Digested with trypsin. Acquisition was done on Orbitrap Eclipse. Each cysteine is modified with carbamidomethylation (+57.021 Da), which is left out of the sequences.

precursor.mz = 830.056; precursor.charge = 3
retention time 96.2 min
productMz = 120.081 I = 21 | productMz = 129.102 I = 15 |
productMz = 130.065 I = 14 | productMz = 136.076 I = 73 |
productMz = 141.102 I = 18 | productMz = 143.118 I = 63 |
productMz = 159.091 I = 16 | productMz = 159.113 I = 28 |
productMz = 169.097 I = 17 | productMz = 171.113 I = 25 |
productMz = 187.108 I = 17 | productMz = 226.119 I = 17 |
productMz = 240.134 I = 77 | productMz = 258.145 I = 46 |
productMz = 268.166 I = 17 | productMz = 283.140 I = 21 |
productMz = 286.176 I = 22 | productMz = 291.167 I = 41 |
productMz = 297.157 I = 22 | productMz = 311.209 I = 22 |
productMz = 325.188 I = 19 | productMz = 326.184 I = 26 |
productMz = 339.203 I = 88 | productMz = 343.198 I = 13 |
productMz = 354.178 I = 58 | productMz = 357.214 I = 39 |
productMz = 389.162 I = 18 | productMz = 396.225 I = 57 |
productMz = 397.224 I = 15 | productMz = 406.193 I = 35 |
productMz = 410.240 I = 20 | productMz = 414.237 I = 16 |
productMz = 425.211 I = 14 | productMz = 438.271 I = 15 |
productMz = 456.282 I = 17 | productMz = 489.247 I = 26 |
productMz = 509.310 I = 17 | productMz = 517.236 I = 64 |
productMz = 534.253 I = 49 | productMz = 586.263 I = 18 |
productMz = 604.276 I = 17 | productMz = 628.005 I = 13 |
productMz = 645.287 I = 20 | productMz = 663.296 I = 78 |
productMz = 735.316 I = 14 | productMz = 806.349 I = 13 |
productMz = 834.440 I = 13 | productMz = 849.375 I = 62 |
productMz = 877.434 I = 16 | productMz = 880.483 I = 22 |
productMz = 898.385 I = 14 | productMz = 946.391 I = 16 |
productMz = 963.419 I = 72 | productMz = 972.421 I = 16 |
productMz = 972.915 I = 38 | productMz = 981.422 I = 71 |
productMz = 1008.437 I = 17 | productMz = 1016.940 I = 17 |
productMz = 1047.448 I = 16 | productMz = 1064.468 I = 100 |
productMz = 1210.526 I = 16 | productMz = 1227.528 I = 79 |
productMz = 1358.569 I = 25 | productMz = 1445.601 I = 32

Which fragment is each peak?
y1-H2O = 129.102, immonium Y = 136.076, internal AP-CO = 141.102, a2 = 143.118, immonium W = 159.091, internal SV-CO = 159.113, internal AP = 169.097, b2 = 171.113, internal SV = 187.108, internal PAG = 226.119, b3-H2O = 240.134, b3 = 258.145, internal VAP = 268.166, internal PAGG = 283.140, internal SVV = 286.176, y3 = 291.167, internal APAG = 297.157, b4-H2O = 339.203, internal PAGGA = 354.178, b4 = 357.214, y4 = 406.193, b5-H2O = 438.271, b5 = 456.282, b6-H2O = 509.310, y5 = 534.253, y6-H2O = 645.287, y6 = 663.296, y7 = 849.375, b11 = 880.483, y8-NH3 = 946.391, y8 = 963.419, y18-H2O 2+ = 972.421, y18-NH3 2+ = 972.915, y18 2+ = 981.422, y19 2+ = 1016.940, y9-NH3 = 1047.448, y9 = 1064.468, y10 = 1227.528, y11 = 1358.569, y12 = 1445.601

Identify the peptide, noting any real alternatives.
GISVVAPAGGAYSMYTNWEQDGSK - confident, 99%

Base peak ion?
The peak at m/z 1064.468 comes from y9, that is, the last 9 residues (TNWEQDGSK), charge 1+.

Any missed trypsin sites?
None present.